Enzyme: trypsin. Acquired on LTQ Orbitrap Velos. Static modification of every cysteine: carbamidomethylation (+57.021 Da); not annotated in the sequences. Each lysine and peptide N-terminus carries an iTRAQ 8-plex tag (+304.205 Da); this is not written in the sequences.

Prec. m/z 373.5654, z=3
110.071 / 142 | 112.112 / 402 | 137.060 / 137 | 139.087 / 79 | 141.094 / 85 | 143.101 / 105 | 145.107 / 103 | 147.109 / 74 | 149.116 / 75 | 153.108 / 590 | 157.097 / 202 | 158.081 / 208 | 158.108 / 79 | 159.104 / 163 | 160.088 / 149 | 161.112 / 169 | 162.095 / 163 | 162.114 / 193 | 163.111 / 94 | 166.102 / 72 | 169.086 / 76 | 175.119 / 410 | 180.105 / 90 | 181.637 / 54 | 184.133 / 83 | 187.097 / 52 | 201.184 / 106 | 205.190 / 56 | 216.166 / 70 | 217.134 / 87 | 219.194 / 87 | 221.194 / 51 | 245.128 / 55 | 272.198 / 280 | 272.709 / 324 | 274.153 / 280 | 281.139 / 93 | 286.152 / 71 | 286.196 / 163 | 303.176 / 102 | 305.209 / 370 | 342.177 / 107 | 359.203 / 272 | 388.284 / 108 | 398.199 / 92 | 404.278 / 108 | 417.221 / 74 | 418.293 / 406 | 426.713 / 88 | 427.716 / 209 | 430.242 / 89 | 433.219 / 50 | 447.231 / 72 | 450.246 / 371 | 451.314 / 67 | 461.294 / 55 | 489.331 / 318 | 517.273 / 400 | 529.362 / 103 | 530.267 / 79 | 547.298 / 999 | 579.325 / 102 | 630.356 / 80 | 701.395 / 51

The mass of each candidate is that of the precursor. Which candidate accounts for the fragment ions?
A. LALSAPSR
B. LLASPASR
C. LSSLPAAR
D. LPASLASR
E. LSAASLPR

A

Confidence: firm
Peak labels: y1 175.119; y3²⁺ 180.105; y2-NH3 245.128; y3-NH3 342.177; y3 359.203; b1 418.293; y4 430.242; b2 489.331; y5 517.273; y6 630.356; y7 701.395